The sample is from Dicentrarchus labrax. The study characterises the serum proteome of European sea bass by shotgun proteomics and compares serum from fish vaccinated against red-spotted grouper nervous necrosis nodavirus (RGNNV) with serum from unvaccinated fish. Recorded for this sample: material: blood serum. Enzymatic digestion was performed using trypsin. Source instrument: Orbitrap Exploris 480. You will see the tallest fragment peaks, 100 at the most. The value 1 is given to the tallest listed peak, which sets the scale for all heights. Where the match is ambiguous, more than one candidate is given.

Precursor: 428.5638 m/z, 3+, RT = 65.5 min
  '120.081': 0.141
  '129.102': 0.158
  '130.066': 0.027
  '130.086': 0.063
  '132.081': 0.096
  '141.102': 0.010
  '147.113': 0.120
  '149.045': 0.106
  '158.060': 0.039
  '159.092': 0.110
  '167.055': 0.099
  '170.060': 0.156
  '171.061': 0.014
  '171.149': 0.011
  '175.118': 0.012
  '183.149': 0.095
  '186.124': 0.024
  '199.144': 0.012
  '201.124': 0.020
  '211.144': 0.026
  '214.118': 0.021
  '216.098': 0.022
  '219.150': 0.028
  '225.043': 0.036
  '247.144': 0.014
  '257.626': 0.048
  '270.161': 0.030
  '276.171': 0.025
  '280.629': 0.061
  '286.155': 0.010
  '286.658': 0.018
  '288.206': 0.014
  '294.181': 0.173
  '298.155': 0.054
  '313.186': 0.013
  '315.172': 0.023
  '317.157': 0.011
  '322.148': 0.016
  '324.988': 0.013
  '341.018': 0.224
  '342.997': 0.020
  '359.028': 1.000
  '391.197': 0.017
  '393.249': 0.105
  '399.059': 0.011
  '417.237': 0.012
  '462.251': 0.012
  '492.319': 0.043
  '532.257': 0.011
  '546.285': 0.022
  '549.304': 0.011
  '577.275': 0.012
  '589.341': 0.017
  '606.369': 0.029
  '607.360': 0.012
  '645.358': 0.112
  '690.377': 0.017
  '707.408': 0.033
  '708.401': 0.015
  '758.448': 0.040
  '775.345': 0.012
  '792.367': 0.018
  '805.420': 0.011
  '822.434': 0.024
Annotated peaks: 147.11 = y1+, 294.18 = y2+, 393.25 = y3+, 492.32 = y4+, 707.41 = y6+, 822.43 = y7+, 549.30 = y9++, 462.25 = b3+, 577.28 = b4+, 792.37 = b6+, 129.10 = y1-H2O+, 130.09 = y1-NH3+, 276.17 = y2-H2O+, 690.38 = y6-NH3+, 298.16 = b2-NH3+, 280.63 = b4-NH3++, 775.35 = b6-NH3+, 313.19 = int(NVV), 391.20 = int(KFN(+0.98)), 120.08 = immonium F, 159.09 = immonium W
Interpretation: WKFN(+0.98)TNVVFK, probability 0.98
Calculated mass: 1282.6710 Da
Error: -1.1 ppm
Share of listed intensity explained: 32%
Protein: Biotinidase (A0A8C4ELY3)
Stretches of unproven order: K2-F3, T5-N6